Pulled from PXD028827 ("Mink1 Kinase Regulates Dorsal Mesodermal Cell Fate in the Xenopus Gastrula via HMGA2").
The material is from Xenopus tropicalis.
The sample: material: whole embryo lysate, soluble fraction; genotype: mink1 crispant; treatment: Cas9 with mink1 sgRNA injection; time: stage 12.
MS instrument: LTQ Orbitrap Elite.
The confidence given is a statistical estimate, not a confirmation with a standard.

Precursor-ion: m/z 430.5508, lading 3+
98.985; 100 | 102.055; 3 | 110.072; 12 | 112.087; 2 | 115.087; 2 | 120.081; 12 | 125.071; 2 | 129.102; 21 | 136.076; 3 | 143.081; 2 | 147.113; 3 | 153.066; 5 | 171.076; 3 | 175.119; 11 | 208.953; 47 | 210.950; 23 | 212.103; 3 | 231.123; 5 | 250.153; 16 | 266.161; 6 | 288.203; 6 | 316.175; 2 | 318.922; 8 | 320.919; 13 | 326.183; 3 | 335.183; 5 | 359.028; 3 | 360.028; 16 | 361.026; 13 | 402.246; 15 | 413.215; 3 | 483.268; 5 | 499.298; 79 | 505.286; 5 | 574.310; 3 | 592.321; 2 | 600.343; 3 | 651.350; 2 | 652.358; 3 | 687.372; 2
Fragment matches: y1 at 175.119 | y2 at 288.203 | y3 at 402.246 | y4 at 499.298 | y4++ at 250.153 | y5 at 600.343 | y6 at 687.372 | b2 at 266.161 | b2-NH3++ at 125.071 | b3-H3PO4 at 335.183 | b5-H3PO4 at 505.286 | b6-H3PO4 at 592.321 | Imm-H at 110.072 | Imm-R-NH3 at 112.087
Best hit: KHS(+79.97)LGSTPNLR
Estimated probability: 0.98
Theoretical neutral mass: 1288.6289 Da
Neutral mass: 1288.631 Da